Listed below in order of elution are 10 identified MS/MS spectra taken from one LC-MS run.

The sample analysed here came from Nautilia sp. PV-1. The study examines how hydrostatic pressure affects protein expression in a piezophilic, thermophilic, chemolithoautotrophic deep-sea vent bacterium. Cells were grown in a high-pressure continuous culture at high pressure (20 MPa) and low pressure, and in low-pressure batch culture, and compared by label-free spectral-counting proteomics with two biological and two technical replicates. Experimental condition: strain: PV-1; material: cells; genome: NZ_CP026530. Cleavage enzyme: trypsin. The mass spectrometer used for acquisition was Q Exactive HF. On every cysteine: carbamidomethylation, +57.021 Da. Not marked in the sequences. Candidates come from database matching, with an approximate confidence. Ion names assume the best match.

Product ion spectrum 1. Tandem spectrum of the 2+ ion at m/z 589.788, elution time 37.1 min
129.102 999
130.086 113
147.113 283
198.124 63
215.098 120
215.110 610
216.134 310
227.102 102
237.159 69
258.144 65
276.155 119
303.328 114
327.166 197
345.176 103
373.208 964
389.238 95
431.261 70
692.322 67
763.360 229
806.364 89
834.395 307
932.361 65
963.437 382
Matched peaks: 129.102 [y1-H2O+] | 130.086 [y1-NH3+] | 147.113 [y1+] | 198.124 [b2-H2O+] | 216.134 [b2+] | 227.102 [internal-PE] | 258.144 [y2-H2O+] | 276.155 [y2+] | 327.166 [b3-H2O+] | 345.176 [b3+] | 373.208 [y3+] | 692.322 [y6+] | 763.360 [y7+] | 806.364 [b8+] | 834.395 [y8+] | 963.437 [y9+]
Best candidate: SKEAAGFDPEK (0.99)
Calculated monoisotopic mass: 1177.5615 Da | Bonds covered: 7 of 10 | Protein match: Transketolase (tkt, B9L6S7) | Neutral mass: 1177.561 Da

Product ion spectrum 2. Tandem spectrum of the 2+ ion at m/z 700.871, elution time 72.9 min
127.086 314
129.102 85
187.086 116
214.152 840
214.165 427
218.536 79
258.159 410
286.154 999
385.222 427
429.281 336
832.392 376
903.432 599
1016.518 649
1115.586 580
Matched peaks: 129.102 [y1-H2O+] | 258.159 [a2+] | 286.154 [b2+] | 385.222 [b3+] | 429.281 [y4+] | 832.392 [y8+] | 903.432 [y9+] | 1016.518 [y10+] | 1115.586 [y11+]
Best candidate: VWVIAGCDAPGKK (0.90)
Calculated monoisotopic mass: 1399.7282 Da | Bonds covered: 5 of 12 | Protein match: Hydroxylamine reductase (hcp, B9LA15) | Neutral mass: 1399.727 Da

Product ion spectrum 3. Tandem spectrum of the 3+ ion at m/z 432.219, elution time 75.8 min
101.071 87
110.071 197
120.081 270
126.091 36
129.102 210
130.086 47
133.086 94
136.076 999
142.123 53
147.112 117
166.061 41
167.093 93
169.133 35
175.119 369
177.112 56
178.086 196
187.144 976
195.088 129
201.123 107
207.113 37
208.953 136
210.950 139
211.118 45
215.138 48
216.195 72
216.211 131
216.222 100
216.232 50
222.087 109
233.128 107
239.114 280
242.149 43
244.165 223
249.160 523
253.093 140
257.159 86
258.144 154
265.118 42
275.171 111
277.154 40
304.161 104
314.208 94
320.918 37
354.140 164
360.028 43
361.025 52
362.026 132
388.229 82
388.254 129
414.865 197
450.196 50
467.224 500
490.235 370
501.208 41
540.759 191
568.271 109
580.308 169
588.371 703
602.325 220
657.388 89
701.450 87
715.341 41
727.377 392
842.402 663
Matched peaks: 110.071 [imm. H] | 120.081 [imm. F] | 136.076 [imm. Y] | 175.119 [y1+] | 187.144 [a2+] | 211.118 [internal-TH-CO] | 215.138 [b2+] | 239.114 [internal-TH] | 249.160 [internal-LY-CO] | 253.093 [internal-HD] | 277.154 [internal-LY] | 304.161 [y2+] | 354.140 [internal-THD] | 450.196 [y3-NH3+] | 467.224 [y3+] | 490.235 [y7++] | 501.208 [internal-THDF] | 540.759 [y8++] | 568.271 [b5+] | 580.308 [y4+] | 715.341 [b6+] | 727.377 [y5+] | 842.402 [y6+]
Best candidate: TITHDFLYER (0.99)
Calculated monoisotopic mass: 1293.6354 Da | Bonds covered: 8 of 9 | Protein match: NH(3)-dependent NAD(+) synthetase (nadE, B9L8S4) | Neutral mass: 1293.635 Da

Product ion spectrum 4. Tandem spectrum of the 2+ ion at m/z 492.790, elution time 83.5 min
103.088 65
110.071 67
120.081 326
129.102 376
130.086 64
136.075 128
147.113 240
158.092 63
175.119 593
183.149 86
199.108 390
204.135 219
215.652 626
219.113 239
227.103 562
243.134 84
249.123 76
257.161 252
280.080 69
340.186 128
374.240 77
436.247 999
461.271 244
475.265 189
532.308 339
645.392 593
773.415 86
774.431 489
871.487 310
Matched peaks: 129.102 [y1-H2O+] | 130.086 [y1-NH3+] | 147.113 [y1+] | 183.149 [a2+] | 199.108 [internal-PE-CO] | 204.135 [y2+] | 227.103 [internal-PE] | 243.134 [internal-EL] | 340.186 [b3+] | 374.240 [y4+] | 436.247 [y9++] | 461.271 [y5+] | 532.308 [y6+] | 645.392 [y7+] | 774.431 [y8+] | 871.487 [y9+]
Best candidate: IPELASGLGK (0.99)
Calculated monoisotopic mass: 983.5651 Da | Bonds covered: 8 of 9 | Protein match: Sec-independent protein translocase protein TatA (tatA, B9LA51) | Neutral mass: 983.565 Da

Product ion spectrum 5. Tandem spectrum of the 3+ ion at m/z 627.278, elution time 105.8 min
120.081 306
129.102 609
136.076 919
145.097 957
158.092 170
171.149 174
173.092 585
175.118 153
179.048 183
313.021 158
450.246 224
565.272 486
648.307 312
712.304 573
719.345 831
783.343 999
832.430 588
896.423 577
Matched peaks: 120.081 [imm. F] | 136.076 [imm. Y] | 145.097 [a2+] | 158.092 [y1-NH3+] | 173.092 [b2+] | 175.118 [y1+] | 450.246 [y3+] | 565.272 [y4+] | 648.307 [y5-CH4SO+] | 712.304 [y5+] | 719.345 [y6-CH4SO+] | 783.343 [y6+] | 832.430 [y7-CH4SO+] | 896.423 [y7+]
Best candidate: TAYDVTM(ox)DALAM(ox)DQFR (0.90)
Calculated monoisotopic mass: 1878.8128 Da | Bonds covered: 7 of 15 | Protein match: ATP-citrate synthase (ATP-citrate (Pro-S-)-lyase) (NAMH_0714, B9L917) | Neutral mass: 1878.812 Da

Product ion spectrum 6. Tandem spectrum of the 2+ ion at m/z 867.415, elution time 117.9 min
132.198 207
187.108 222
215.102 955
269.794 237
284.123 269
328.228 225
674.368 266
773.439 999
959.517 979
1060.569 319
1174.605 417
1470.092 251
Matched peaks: 187.108 [a2+] | 215.102 [b2+] | 284.123 [b3-H2O+] | 674.368 [y6+] | 773.439 [y7+] | 959.517 [y8+] | 1060.569 [y9+] | 1174.605 [y10+]
Best candidate: VDSEENTWVELEGVK (0.90)
Calculated monoisotopic mass: 1732.8156 Da | Bonds covered: 6 of 14 | Protein match: Transcription termination/antitermination protein NusA (nusA, B9L7T5) | Neutral mass: 1732.815 Da

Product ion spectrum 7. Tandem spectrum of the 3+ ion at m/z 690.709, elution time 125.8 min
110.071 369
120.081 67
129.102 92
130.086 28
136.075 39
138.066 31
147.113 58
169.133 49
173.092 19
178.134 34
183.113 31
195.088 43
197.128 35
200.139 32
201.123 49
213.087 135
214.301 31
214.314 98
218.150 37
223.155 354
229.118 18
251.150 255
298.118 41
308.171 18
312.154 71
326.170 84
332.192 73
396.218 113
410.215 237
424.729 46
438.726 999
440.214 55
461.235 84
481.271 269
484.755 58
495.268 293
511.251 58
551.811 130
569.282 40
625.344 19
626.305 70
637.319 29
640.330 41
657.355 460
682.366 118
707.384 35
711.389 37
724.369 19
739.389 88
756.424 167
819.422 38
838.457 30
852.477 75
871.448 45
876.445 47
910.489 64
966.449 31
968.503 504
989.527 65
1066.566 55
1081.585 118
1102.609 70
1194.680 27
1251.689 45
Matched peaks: 110.071 [imm. H] | 120.081 [imm. F] | 129.102 [y1-H2O+] | 130.086 [y1-NH3+] | 147.113 [y1+] | 169.133 [internal-VP-CO] | 195.088 [internal-GH] | 197.128 [internal-VP] | 200.139 [y2-H2O+] | 201.123 [y2-NH3+] | 213.087 [internal-PD] | 218.150 [y2+] | 223.155 [a2+] | 229.118 [internal-VE] | 251.150 [b2+] | 308.171 [internal-LGH] | 312.154 [internal-PDV] | 326.170 [internal-LPD] | 332.192 [y3+] | 410.215 [b7++] | 438.726 [b8++] | 440.214 [internal-PVEN] | 461.235 [y4+] | 484.755 [y9++] | 495.268 [b9++] | 511.251 [internal-PVENA] | 551.811 [b10++] | 625.344 [b5+] | 637.319 [internal-PDVPVE] | 640.330 [y6-NH3+] | 657.355 [y6+] | 682.366 [b6+] | 707.384 [b13++] | 756.424 [y7+] | 819.422 [b7+] | 871.448 [y8+] | 876.445 [b8+] | 910.489 [y17++] | 968.503 [y9+] | 989.527 [b9+] | 1081.585 [y10+] | 1102.609 [b10+] | 1194.680 [y11+] | 1251.689 [y12+]
Best candidate: HIFNLGHGILPDVPVENAK (0.99)
Calculated monoisotopic mass: 2069.1058 Da | Bonds covered: 14 of 18 | Protein match: Uroporphyrinogen decarboxylase (hemE, B9L8M1) | Neutral mass: 2069.105 Da

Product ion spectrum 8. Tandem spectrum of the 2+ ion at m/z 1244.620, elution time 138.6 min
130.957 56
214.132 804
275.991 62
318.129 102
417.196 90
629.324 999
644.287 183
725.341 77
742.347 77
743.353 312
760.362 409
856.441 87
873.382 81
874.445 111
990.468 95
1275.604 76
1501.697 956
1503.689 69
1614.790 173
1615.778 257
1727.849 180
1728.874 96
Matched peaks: 318.129 [b3+] | 417.196 [b4+] | 629.324 [y6+] | 644.287 [b7-H2O+] | 742.347 [y7-H2O+] | 743.353 [b8-H2O+] | 760.362 [y7+] | 856.441 [b9-H2O+] | 874.445 [b9+] | 990.468 [y9+] | 1275.604 [y12+] | 1501.697 [y14+] | 1614.790 [y15+] | 1727.849 [y16+] | 1728.874 [b17+]
Best candidate: TTDVTGSVILPEGVEMVMPGDNVK (0.90)
Calculated monoisotopic mass: 2487.2237 Da | Bonds covered: 9 of 23 | Protein match: Elongation factor Tu (tuf, B9L7I8) | Neutral mass: 2487.225 Da

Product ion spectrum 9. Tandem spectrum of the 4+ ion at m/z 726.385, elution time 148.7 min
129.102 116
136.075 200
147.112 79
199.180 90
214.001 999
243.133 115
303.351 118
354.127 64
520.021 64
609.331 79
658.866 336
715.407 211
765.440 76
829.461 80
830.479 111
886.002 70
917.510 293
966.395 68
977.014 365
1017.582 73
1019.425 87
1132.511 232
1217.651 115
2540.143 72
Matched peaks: 609.331 [y11++] | 658.866 [y12++] | 715.407 [y13++] | 829.461 [y15++] | 830.479 [y7+] | 886.002 [y16++] | 917.510 [y8+] | 1019.425 [b9+] | 1132.511 [b10+] | 1217.651 [y11+]
Best candidate: KALEEM(ox)DEGILEVLVNSVSSVQNVKR (0.90)
Calculated monoisotopic mass: 2901.5117 Da | Bonds covered: 8 of 25 | Protein match: UPF0033 domain-containing protein (NAMH_1292, B9L5P7) | Neutral mass: 2901.511 Da

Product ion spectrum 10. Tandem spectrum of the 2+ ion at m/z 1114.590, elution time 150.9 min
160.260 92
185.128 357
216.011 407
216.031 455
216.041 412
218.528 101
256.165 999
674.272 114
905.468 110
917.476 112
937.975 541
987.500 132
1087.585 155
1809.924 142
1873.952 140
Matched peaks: 185.128 [b2+] | 256.165 [b3+] | 917.476 [y7+] | 1087.585 [y9+] | 1873.952 [y16+]
Best candidate: AIAVPSQDM(ox)VLGIYYISLMK (0.90)
Calculated monoisotopic mass: 2227.1632 Da | Bonds covered: 5 of 19 | Protein match: DNA-directed RNA polymerase subunit beta' (rpoC, B9L7J7) | Neutral mass: 2227.165 Da